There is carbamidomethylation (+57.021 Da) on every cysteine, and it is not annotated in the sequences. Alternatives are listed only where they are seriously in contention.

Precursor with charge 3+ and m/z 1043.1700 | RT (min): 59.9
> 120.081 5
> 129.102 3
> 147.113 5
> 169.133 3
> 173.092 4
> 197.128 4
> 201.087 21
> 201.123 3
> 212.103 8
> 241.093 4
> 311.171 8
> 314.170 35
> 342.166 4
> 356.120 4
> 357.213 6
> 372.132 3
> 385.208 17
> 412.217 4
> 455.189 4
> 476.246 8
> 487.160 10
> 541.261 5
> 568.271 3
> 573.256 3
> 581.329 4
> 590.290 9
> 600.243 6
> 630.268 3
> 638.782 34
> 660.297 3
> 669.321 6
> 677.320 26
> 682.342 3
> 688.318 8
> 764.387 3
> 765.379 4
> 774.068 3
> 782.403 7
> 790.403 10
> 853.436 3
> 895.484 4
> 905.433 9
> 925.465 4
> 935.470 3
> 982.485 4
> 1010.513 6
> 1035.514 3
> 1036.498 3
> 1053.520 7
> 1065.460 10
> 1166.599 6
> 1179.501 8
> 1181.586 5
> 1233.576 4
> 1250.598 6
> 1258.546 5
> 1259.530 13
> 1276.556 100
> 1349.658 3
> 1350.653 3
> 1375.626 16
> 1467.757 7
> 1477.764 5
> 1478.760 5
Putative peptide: AELAPVNTEGALLDNGSVVPNCDISNGGSQK with an M+1 precursor (confidence 0.70); else AELAPVNTEGALLDN(+0.98)GSVVPNCDISNGGSQK (confidence 0.20)
Either deamidation, or the instrument picked a heavier isotope.
From protein: Zinc finger CCHC domain-containing protein 8 (ZCCHC8, Q6NZY4) | Observed mass: 3126.488 Da (M+1 peak)
Assignments (best match):
> 120.081 5 "?"
> 129.102 3 "y1-H2O"
> 147.113 5 "y1"
> 169.133 3 "internal-PV-CO"
> 173.092 4 "a2"
> 197.128 4 "internal-PV"
> 201.087 21 "b2"
> 201.123 3 "internal-IS"
> 212.103 8 "internal-PN"
> 241.093 4 "?"
> 311.171 8 "internal-PVN"
> 314.170 35 "b3"
> 342.166 4 "?"
> 356.120 4 "?"
> 357.213 6 "a4"
> 372.132 3 "internal-PNC"
> 385.208 17 "b4"
> 412.217 4 "internal-PVNT"
> 455.189 4 "?"
> 476.246 8 "y5"
> 487.160 10 "internal-PNCD"
> 541.261 5 "internal-PVNTE"
> 568.271 3 "?"
> 573.256 3 "?"
> 581.329 4 "b6"
> 590.290 9 "y6"
> 600.243 6 "internal-PNCDI"
> 630.268 3 "y12-NH3++"
> 638.782 34 "y12++"
> 660.297 3 "y7-NH3"
> 669.321 6 "?"
> 677.320 26 "y7"
> 682.342 3 "?"
> 688.318 8 "y13++"
> 764.387 3 "?"
> 765.379 4 "?"
> 774.068 3 "?"
> 782.403 7 "?"
> 790.403 10 "y8"
> 853.436 3 "?"
> 895.484 4 "?"
> 905.433 9 "y9"
> 925.465 4 "b9"
> 935.470 3 "?"
> 982.485 4 "b10"
> 1010.513 6 "?"
> 1035.514 3 "b11-H2O"
> 1036.498 3 "b11-NH3"
> 1053.520 7 "b11"
> 1065.460 10 "y10"
> 1166.599 6 "b12"
> 1179.501 8 "y11"
> 1181.586 5 "?"
> 1233.576 4 "?"
> 1250.598 6 "?"
> 1258.546 5 "y12-H2O"
> 1259.530 13 "y12-NH3"
> 1276.556 100 "y12"
> 1349.658 3 "?"
> 1350.653 3 "?"
> 1375.626 16 "y13"
> 1467.757 7 "?"
> 1477.764 5 "?"
> 1478.760 5 "?"

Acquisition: The sample under study is from Homo sapiens. Sample conditions: strain: HEK293; material: cells; extract: total proteome; method: SILAC labelling; fraction: 07. The peptides come from proteins digested with trypsin. The technique used to fragment the peptides was HCD.